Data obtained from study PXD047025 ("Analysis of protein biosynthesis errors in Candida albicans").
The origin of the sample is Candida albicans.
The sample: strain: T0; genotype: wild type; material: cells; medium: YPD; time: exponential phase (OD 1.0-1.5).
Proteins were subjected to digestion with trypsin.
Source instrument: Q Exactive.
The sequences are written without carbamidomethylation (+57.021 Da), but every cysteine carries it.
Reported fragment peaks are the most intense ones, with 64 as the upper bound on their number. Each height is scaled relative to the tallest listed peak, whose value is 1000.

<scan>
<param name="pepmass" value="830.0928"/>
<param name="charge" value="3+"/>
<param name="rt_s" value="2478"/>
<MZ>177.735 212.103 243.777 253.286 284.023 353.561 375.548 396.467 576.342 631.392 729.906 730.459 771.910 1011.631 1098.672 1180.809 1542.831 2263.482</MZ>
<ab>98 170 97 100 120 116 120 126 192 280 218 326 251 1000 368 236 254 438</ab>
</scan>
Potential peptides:
1. GTAETNTTGISGGNESPAIVSQLKR: toss-up, 60%
Peak annotations:
y9	1011.631
y10	1098.672
y6	730.459
y5	631.392
y15	1542.831
y15++	771.910
b3-H2O	212.103